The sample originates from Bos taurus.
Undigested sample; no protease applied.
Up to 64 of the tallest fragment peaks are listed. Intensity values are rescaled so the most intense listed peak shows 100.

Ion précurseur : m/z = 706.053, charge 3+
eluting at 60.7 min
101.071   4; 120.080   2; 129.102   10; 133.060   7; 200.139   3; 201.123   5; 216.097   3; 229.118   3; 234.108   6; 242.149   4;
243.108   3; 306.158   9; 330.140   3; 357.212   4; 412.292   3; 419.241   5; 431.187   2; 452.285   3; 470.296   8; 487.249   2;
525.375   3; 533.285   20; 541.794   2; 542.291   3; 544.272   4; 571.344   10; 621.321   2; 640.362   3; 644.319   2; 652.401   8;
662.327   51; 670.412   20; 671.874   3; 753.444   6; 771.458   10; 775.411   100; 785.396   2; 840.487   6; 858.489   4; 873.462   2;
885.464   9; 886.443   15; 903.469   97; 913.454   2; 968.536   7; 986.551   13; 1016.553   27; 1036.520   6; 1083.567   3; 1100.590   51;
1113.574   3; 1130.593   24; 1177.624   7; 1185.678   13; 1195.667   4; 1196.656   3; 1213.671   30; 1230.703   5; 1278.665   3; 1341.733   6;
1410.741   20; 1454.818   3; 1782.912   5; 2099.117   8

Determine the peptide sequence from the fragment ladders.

From precursor m/z 706.053 and charge 3+, the neutral mass comes to 2115.137 Da.

Take water plus a proton (19.018) as the start and read the y series from the C-terminus:
y2 306.158: +287.140 = perhaps M + R, or T + W (order unknown)
y3 419.241: +113.083 = L/I
y4 533.285: +114.044 = N
y5 662.327: +129.042 = E
y6 775.411: +113.084 = L/I
y7 903.469: +128.058 = Q
y8 1016.553: +113.084 = L/I
y9 1130.593: +114.040 = N
From the final y ion to the whole peptide (MH+): 985.55 = an unread stretch

b-ion ladder, read starting at the N-terminus, from a single proton (1.007):
b2 229.118: +228.111 = perhaps D + L/I, or E + V, or M + P (order unknown)
b3 357.212: +128.094 = K
b4 470.296: +113.084 = L/I
b5 571.344: +101.048 = T
b6 670.412: +99.068 = V
b7 771.458: +101.046 = T
b8 858.489: +87.031 = S
b9 986.551: +128.062 = Q
b10 1100.590: +114.039 = N
b11 1213.671: +113.081 = L/I
b12 1341.733: +128.062 = Q
b13 1454.818: +113.085 = L/I

Together the steps give (228.111 Da)KLTVTSQNLQLENL(287.140 Da), with each open stretch written as its mass. Each L may be isoleucine.

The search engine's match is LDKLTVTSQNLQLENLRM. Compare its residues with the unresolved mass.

LD accounts for the 228.111 gap (calc. 228.111).
RM accounts for the 287.140 gap (calc. 287.142).
The whole peptide comes to 2115.136 Da, against 2115.137 measured.

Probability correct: 0.99
Assignments: 101.071: imm(Q); 201.123: a(2); 216.097: internal SQ; 229.118: b(2); 242.149: internal LQ; 243.108: internal QN; 306.158: y(2); 330.140: internal SQN; 357.212: b(3); 419.241: y(3); 431.187: internal TSQN; 452.285: b(4)-18; 470.296: b(4); 533.285: y(4); 541.794: b(10)-18^2; 542.291: b(10)-17^2; 571.344: b(5); 621.321: y(10)-17^2; 644.319: y(5)-18; 652.401: b(6)-18; 662.327: y(5); 670.412: b(6); 753.444: b(7)-18; 771.458: b(7); 775.411: y(6); 840.487: b(8)-18; 858.489: b(8); 885.464: y(7)-18; 886.443: y(7)-17; 903.469: y(7); 968.536: b(9)-18; 986.551: b(9); 1016.553: y(8); 1083.567: b(10)-17; 1100.590: b(10); 1113.574: y(9)-17; 1130.593: y(9); 1185.678: a(11); 1195.667: b(11)-18; 1196.656: b(11)-17; 1213.671: b(11); 1341.733: b(12); 1454.818: b(13)